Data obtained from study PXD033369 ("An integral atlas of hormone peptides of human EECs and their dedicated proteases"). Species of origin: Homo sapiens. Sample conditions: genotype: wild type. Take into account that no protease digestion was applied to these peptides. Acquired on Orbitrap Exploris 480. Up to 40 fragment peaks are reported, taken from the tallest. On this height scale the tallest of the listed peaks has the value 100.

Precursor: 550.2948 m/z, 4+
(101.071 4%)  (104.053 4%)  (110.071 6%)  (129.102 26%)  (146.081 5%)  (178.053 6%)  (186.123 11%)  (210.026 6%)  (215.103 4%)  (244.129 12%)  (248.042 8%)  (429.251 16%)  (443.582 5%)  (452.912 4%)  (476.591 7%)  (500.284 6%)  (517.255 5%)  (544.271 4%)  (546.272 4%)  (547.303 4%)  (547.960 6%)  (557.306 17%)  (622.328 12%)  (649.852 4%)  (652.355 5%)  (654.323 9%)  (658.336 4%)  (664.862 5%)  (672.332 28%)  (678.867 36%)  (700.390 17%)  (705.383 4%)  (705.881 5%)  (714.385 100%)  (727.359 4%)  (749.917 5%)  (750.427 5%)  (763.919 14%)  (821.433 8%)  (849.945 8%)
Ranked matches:
1) EIRKGESRSEALAVDGAGKPGA	strong
Elemental formula: C91H156N30O33 | Calculated mass: 2197.1451 Da | Explained intensity: 71% | From protein: Chromogranin-A (CHGA, P10645) | Residues: 264-285 | Neutral mass: 2197.150 Da | Order not fixed by the main ion series: E1-A11, G18-K19, P20-A22
Assigned peaks:
(101.071 4%)[?]  (104.053 4%)[?]  (110.071 6%)[?]  (129.102 26%)[?]  (146.081 5%)[?]  (178.053 6%)[?]  (186.123 11%)[internal KG]  (210.026 6%)[?]  (215.103 4%)[internal VD]  (244.129 12%)[y3]  (248.042 8%)[?]  (429.251 16%)[y5]  (443.582 5%)[?]  (452.912 4%)[b12^3]  (476.591 7%)[b13^3]  (500.284 6%)[y6]  (517.255 5%)[?]  (544.271 4%)[?]  (546.272 4%)[?]  (547.303 4%)[?]  (547.960 6%)[b15^3]  (557.306 17%)[y7]  (622.328 12%)[b11^2]  (649.852 4%)[?]  (652.355 5%)[b19^3]  (654.323 9%)[y8-H2O]  (658.336 4%)[?]  (664.862 5%)[?]  (672.332 28%)[y8]  (678.867 36%)[b12^2]  (700.390 17%)[?]  (705.383 4%)[b13-H2O^2]  (705.881 5%)[b13-H2O^2+i]  (714.385 100%)[b13^2]  (727.359 4%)[?]  (749.917 5%)[?]  (750.427 5%)[?]  (763.919 14%)[b14^2]  (821.433 8%)[b15^2]  (849.945 8%)[b16^2]